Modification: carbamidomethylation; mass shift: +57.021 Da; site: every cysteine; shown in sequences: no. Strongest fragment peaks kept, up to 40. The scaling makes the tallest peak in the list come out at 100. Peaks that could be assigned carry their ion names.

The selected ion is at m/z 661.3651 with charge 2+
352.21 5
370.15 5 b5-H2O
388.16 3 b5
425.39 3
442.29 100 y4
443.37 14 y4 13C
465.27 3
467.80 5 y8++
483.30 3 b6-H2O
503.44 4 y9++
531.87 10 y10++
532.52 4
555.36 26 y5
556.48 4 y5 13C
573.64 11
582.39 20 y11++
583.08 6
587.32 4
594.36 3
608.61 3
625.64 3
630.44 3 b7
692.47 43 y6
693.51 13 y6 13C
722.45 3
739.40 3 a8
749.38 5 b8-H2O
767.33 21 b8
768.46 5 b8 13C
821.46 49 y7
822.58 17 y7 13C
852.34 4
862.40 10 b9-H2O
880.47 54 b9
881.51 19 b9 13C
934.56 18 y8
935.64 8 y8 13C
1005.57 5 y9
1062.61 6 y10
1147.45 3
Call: ASTGAIEHIPVAR
Assignment confidence: secure, 99%
PTMs: none
Theoretical neutral mass: 1320.7150 Da
Precursor mass error: +0.5 ppm
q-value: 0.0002
Protein: Putative TrmH family tRNA/rRNA methyltransferase YacO (yacO, Q06753)
Protein positions: 143-155
Stretches of unproven order: A1-S2, P10-R13

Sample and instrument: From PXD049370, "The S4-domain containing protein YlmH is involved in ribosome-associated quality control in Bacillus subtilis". The biological material was derived from Bacillus subtilis subsp. subtilis str. 168. The sample: strain: 168; material: cells; medium: LB; extract: anti-FLAG affinity pull-down, in-gel tryptic digest. Peptides were generated by digestion with trypsin. MS instrument: Q Exactive Plus. Expect fragment mass errors of up to 0.5 m/z.